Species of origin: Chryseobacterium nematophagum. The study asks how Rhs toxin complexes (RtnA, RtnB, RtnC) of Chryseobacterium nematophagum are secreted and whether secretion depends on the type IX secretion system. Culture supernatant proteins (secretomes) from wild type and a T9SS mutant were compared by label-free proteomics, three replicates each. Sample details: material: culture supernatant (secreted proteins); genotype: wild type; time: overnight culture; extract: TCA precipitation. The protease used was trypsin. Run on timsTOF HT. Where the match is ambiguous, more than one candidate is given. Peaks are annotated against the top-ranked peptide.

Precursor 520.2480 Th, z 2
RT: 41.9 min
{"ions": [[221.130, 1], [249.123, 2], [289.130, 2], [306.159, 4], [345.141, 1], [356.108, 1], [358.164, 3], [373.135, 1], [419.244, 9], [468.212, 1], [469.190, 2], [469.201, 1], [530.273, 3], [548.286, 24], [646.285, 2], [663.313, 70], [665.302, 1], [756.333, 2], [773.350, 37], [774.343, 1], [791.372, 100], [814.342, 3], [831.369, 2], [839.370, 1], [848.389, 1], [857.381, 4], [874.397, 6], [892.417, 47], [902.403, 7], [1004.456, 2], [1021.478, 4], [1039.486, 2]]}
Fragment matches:
a2 221.130
b2 249.123
y2-NH3 289.130
y2 306.159
internal TQD 345.141
internal DEL 358.164
internal QDE 373.135
y3 419.244
y4-H2O 530.273
y4 548.286
y5-NH3 646.285
y5 663.313
y6-NH3 774.343
y6 791.372
y7 892.417
prec 1039.486
Candidate peptides:
- FTQDELMR [99%]
PTMs: none
Explained intensity: 78%
Bond coverage: 6 of 7
Peptide ends: one end was not made by the enzyme
Stretches of unproven order: M7-R8